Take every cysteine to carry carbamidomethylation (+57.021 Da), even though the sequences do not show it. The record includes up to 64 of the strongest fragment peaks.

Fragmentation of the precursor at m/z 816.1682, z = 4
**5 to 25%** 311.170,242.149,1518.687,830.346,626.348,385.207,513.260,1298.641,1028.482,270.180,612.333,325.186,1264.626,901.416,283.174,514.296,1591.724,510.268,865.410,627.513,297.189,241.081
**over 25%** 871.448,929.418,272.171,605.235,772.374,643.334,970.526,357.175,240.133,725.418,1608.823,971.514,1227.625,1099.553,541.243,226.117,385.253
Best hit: IQDVGLVPM[Oxidation]GGVM[Oxidation]PGAVPAAAAQEVVEEEIPR (near certain, 98%)
PTMs: oxidation on M9 and oxidation on M13; Monoisotopic mass: 3260.6421 Da; Precursor mass error: +0.5 ppm; Intensity explained: 74%; Backbone bonds with an ion: 16 of 31; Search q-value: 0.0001; Residues the ladder does not order: I1-Q2, V4-G5, P8-V17, P18-A21, P31-R32
Matched peaks: 226.117 is int(PGA); 240.133 is int(PAA); 242.149 is b2+; 270.180 is int(VGL); 272.171 is y2+; 311.170 is int(PAAA); 325.186 is int(PGAV); 357.175 is b3+; 385.207 is int(DVGL); 385.253 is y3+; 510.268 is int(PAAAAQ); 513.260 is b5+; 514.296 is y4+; 605.235 is int(PM[Oxidation]GGVM[Oxidation]); 626.348 is b6+; 643.334 is y5+; 725.418 is b7+; 772.374 is y6+; 871.448 is y7+; 970.526 is y8+; 1099.553 is y9+; 1227.625 is y10+; 1298.641 is y11+; 1608.823 is y15+

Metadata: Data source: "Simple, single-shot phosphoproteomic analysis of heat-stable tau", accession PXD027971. The study covers Macaca mulatta and Rattus norvegicus. Sample details: material: dorsolateral prefrontal cortex; time: 7 years of age; age group: young; extract: heat-stable fraction, total lysate (unenriched). Proteins were digested with trypsin. Tandem mass spectra were obtained on Q Exactive.